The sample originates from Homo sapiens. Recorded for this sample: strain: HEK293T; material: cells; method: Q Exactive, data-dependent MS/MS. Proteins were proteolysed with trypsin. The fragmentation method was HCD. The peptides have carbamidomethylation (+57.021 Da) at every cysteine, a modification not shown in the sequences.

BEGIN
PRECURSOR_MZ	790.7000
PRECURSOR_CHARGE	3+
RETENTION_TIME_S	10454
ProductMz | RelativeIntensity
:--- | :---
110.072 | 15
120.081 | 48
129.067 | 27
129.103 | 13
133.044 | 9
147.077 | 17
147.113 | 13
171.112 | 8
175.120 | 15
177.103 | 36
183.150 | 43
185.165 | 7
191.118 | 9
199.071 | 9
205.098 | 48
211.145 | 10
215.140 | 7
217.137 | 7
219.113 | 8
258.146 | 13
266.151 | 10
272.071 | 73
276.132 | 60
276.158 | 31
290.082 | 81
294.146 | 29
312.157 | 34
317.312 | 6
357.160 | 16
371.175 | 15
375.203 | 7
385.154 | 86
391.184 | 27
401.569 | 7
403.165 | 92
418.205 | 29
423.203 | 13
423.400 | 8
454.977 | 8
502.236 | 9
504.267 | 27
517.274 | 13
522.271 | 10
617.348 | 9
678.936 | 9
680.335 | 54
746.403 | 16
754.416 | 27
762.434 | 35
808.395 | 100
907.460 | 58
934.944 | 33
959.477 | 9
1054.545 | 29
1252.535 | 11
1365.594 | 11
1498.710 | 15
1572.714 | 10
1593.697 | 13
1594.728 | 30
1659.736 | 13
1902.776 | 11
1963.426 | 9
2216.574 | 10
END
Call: ECLVPLCGEEENSVHILDEK
Posterior probability: 0.90
Modified residues: only the fixed ones
Molecular formula: C99H160N26O37S2
Monoisotopic mass: 2369.0879 Da
Backbone bonds with an ion: 11 of 19
Protein: Fanconi anemia group B protein (FANCB, Q8NB91)
Protein's organism: Homo sapiens
Neutral mass: 2369.078 Da
Stretches of unproven order: E1-C2, P5-C7, G8-E11, N12-V14
Peak assignments:
110.072 imm. H
129.103 y1-H2O
133.044 imm. C(cam)
147.113 y1
258.146 y2-H2O
272.071 b2-H2O
276.158 y2
290.082 b2
371.175 PLC internal
385.154 b3-H2O
391.184 y3
403.165 b3
502.236 b4
504.267 y4
617.348 y5
754.416 y6
934.944 y16++
1054.545 y9
1498.710 y13